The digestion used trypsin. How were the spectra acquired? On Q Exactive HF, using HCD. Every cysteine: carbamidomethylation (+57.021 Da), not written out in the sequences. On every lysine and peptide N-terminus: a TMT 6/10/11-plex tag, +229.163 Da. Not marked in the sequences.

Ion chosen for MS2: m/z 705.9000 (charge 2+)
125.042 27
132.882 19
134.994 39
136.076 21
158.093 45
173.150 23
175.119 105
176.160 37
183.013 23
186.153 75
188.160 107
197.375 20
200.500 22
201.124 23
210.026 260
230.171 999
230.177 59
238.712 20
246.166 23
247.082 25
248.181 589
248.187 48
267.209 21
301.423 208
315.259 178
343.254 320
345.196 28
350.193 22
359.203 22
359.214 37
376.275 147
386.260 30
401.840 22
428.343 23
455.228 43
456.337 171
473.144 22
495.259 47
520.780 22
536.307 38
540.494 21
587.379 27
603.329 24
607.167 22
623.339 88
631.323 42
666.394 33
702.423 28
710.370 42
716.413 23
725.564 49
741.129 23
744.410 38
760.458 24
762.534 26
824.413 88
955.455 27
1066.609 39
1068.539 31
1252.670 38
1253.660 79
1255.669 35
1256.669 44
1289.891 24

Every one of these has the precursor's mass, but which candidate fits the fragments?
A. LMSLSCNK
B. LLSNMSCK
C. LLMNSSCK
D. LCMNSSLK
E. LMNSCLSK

C
Matches (b and y ions) = 3 for A, 7 for B, 10 for C, 3 for D and 3 for E.

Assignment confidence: near certain
Matched peaks:
m/z 376.275: y1
m/z 536.307: y2
m/z 623.339: y3
m/z 710.370: y4
m/z 824.413: y5
m/z 955.455: y6
m/z 1068.539: y7
m/z 343.254: b1
m/z 456.337: b2
m/z 587.379: b3
m/z 315.259: a1
m/z 428.343: a2
m/z 230.171: intact tag